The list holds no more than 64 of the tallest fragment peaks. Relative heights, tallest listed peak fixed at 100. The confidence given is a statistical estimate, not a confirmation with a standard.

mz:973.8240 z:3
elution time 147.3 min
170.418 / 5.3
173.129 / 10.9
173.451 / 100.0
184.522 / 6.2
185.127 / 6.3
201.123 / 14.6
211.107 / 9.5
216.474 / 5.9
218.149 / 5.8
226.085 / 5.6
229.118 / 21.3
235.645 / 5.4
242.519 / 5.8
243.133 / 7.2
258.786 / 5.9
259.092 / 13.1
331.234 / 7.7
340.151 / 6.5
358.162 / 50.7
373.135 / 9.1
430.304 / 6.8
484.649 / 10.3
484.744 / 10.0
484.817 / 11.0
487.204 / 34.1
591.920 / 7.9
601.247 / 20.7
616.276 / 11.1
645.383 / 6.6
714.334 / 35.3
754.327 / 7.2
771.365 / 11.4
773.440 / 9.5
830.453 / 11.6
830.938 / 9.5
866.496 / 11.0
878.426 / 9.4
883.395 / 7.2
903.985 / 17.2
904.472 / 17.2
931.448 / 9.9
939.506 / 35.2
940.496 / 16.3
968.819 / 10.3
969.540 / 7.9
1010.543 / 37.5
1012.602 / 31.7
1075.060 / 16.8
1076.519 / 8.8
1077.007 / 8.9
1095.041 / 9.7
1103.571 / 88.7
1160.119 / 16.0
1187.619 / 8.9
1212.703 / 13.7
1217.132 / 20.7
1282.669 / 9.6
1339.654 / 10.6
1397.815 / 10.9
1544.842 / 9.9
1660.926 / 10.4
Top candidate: (fo)-SLEENLGEAAAFDFGQSLPVKEEVLAK (0.85); or S(fo)LEENLGEAAAFDFGQSLPVKEEVLAK (0.05)
Localization is not certain.
Chemical formula: C130H203N31O45; Error: -1.6 ppm; Matched intensity: 59%; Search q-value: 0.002; From protein: Pyruvate:ferredoxin oxidoreductase (nifJ, A0A3E2VL12); Residues: 771-797; Measured neutral mass: 2918.450 Da
Fragment annotation (top candidate):
170.418 / 5.3 [?]
173.129 / 10.9 [?]
173.451 / 100.0 [?]
184.522 / 6.2 [?]
185.127 / 6.3 [int LA]
201.123 / 14.6 [a2]
211.107 / 9.5 [b2-H2O]
216.474 / 5.9 [?]
218.149 / 5.8 [y2]
226.085 / 5.6 [?]
229.118 / 21.3 [b2]
235.645 / 5.4 [?]
242.519 / 5.8 [?]
243.133 / 7.2 [int LE]
258.786 / 5.9 [?]
259.092 / 13.1 [int EE]
331.234 / 7.7 [y3]
340.151 / 6.5 [b3-H2O]
358.162 / 50.7 [b3]
373.135 / 9.1 [int EEN]
430.304 / 6.8 [y4]
484.649 / 10.3 [?]
484.744 / 10.0 [?]
484.817 / 11.0 [?]
487.204 / 34.1 [b4]
591.920 / 7.9 [?]
601.247 / 20.7 [b5]
616.276 / 11.1 [?]
645.383 / 6.6 [?]
714.334 / 35.3 [b6]
754.327 / 7.2 [b7-NH3]
771.365 / 11.4 [b7]
773.440 / 9.5 [?]
830.453 / 11.6 [y15(2+)]
830.938 / 9.5 [?]
866.496 / 11.0 [?]
878.426 / 9.4 [?]
883.395 / 7.2 [?]
903.985 / 17.2 [y16(2+)]
904.472 / 17.2 [?]
931.448 / 9.9 [?]
939.506 / 35.2 [y17(2+)]
940.496 / 16.3 [?]
968.819 / 10.3 [?]
969.540 / 7.9 [?]
1010.543 / 37.5 [y19(2+)]
1012.602 / 31.7 [y9]
1075.060 / 16.8 [y20(2+)]
1076.519 / 8.8 [?]
1077.007 / 8.9 [?]
1095.041 / 9.7 [?]
1103.571 / 88.7 [y21(2+)]
1160.119 / 16.0 [y22(2+)]
1187.619 / 8.9 [?]
1212.703 / 13.7 [y11]
1217.132 / 20.7 [y23(2+)]
1282.669 / 9.6 [?]
1339.654 / 10.6 [?]
1397.815 / 10.9 [y13]
1544.842 / 9.9 [?]
1660.926 / 10.4 [?]

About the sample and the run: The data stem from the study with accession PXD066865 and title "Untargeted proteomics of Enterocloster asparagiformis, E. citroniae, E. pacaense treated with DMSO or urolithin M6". Recorded for this sample: material: cell lysate; treatment: vehicle (DMSO); time: 4 h. enzyme=trypsin. Spectra from Orbitrap Fusion.